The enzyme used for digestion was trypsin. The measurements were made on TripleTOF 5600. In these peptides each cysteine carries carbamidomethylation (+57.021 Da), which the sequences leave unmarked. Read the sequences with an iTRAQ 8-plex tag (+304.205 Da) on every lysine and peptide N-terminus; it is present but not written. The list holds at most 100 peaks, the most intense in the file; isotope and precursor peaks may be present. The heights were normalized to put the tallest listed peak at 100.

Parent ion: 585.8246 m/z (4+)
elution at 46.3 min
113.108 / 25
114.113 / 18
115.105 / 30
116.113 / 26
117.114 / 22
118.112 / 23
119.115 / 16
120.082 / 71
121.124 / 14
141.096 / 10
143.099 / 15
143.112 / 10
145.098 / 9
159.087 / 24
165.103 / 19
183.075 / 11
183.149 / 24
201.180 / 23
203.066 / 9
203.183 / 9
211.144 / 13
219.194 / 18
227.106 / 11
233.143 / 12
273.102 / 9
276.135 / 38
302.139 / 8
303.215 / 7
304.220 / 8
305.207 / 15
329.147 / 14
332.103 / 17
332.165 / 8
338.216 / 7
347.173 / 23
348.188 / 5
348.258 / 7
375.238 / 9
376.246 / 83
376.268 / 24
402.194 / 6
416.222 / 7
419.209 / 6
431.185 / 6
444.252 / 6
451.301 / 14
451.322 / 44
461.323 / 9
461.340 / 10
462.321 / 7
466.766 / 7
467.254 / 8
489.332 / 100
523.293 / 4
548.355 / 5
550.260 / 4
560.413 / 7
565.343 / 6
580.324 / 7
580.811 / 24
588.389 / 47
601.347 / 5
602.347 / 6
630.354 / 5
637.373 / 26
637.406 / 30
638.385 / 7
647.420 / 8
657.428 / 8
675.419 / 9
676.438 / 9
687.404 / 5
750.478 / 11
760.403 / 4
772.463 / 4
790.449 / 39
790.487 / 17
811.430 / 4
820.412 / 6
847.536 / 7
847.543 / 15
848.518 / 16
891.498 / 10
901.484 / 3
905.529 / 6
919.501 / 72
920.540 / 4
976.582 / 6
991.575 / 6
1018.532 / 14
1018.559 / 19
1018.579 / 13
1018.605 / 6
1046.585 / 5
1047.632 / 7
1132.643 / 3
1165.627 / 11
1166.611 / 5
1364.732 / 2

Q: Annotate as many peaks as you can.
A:
| m/z | ion |
|---|---|
| 451.322 | y1 +K |
| 637.406 | y2 +W |
| 750.478 | y3 +I |
| 847.536 | y4 +P |
| 976.582 | y5 +E |
| 1047.632 | y6 +A |
| 376.246 | b1 +A |
| 489.332 | b2 +L |
| 588.389 | b3 +V |
| 790.449 | b5 +SD |
| 919.501 | b6 +E |
| 1018.579 | b7 +V |
| 1165.627 | b8 +F |
| 1364.732 | b10 +QA |
| 657.428 | b4-H2O |
| 772.463 | b5-H2O |
| 901.484 | b6-H2O |
| 348.258 | a1 |
| 461.340 | a2 |
| 560.413 | a3 |
| 329.147 | int QAE |
| 347.173 | int FQA |
| 113.108 | reporter |
| 114.113 | reporter |
| 115.105 | reporter |
| 116.113 | reporter |
| 117.114 | reporter |
| 118.112 | reporter |
| 119.115 | reporter |

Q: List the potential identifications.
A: ALVSDEVFQAEPIWK
Probability: 0.99
Also possible: none found

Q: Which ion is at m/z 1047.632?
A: You are looking at y6 at m/z 1047.632, which corresponds to the last 6 residues (AEPIWK), charge 1+.

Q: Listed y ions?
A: y1, y2, y3, y4, y5 and y6.

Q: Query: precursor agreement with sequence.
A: The mass error is -12.5 ppm, as the calculated m/z is 585.8319.

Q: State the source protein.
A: 2-isopropylmalate synthase (Ahy_B09g099473, A0A444XTV0), residues 481 to 495; it is shared, with other genes numbering 2.